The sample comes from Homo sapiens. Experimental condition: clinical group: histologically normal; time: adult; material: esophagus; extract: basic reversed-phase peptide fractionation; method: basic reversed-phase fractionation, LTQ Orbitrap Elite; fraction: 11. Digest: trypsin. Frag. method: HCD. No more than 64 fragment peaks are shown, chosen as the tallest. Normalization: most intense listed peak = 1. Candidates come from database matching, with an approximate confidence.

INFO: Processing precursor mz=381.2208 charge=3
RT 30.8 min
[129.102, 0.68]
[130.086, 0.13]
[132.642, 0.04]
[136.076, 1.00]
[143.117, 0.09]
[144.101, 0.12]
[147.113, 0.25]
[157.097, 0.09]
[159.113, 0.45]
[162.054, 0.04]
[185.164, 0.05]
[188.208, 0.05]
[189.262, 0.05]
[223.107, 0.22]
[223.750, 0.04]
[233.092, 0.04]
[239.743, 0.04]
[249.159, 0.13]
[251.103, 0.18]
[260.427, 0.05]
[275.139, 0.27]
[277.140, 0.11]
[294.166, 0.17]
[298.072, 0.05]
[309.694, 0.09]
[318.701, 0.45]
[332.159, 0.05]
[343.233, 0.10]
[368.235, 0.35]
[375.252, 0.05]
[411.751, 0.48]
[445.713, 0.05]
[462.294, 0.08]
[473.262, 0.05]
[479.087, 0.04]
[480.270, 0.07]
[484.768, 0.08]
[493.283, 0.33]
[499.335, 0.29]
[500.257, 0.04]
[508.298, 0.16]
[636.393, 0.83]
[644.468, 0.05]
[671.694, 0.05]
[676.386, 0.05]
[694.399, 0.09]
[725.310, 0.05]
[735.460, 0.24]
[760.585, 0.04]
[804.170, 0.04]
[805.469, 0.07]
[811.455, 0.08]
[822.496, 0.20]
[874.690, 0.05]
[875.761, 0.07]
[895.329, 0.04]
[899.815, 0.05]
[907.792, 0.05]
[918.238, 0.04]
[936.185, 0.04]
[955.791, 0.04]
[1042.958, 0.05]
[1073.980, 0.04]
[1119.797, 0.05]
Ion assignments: 147.113 y1 +K; 343.233 y3 +PV; 499.335 y4 +R; 636.393 y5 +H; 318.701 y5^2; 735.460 y6 +V; 368.235 y6^2; 822.496 y7 +S; 411.751 y7^2; 493.283 y8^2 +Y; 157.097 b1 +(carb)-L; 130.086 y1-17; 805.469 y7-17; 484.768 y8-17^2; 129.102 a1; 223.107 internal-YS-28; 233.092 internal-YS-18; 251.103 internal-YS; 294.166 internal-HR; 480.270 internal-SVHR; 136.076 immonium Y
Putative peptide: (carb)-LYSVHRPVK
Assignment confidence: 99%
PTMs: carbamylation on the N-terminus; Calculated mass: 1140.6404 Da; Intensity explained: 66%